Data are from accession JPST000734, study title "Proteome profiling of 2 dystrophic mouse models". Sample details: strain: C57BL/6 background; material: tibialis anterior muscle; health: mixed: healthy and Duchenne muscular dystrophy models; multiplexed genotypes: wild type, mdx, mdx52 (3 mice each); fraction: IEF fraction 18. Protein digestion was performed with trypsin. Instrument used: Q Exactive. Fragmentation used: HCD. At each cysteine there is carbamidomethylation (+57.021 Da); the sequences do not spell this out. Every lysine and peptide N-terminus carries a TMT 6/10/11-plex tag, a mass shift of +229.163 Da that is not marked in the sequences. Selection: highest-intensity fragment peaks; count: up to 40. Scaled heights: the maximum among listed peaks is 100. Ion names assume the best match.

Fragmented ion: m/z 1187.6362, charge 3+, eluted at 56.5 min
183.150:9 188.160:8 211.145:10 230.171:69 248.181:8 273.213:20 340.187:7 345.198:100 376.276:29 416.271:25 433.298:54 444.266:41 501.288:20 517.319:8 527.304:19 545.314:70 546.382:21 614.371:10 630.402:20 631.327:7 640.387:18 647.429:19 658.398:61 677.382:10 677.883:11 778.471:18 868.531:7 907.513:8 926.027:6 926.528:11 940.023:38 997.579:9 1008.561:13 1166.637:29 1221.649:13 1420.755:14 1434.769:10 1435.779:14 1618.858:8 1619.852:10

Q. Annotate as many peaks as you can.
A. 376.276 y1 +K | 433.298 y2 +G | 546.382 y3 +L | 647.429 y4 +T | 778.471 y5 +M | 907.513 y6 +E | 1008.561 y7 +T | 1434.769 y11 | 345.198 b1 +D | 444.266 b2 +V | 545.314 b3 +T | 658.398 b4 +L | 868.531 b6 +PL | 997.579 b7 +E | 677.382 b10 2+ +AER | 940.023 b15 2+ | 630.402 y4-NH3 | 1618.858 y13-CH4SO | 527.304 b3-H2O | 640.387 b4-H2O | 416.271 a2 | 517.319 a3 | 183.150 internal LP-CO | 211.145 internal LP | 340.187 internal PLE | 230.171 whole tag | 677.883 b10 2+ M+1 | 1435.779 y11 M+1 | 1619.852 y13-CH4SO M+1

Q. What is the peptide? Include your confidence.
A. DVTLPLEAERPLVTDM(ox)TPSLETEMTLGK
Conf.: 0.99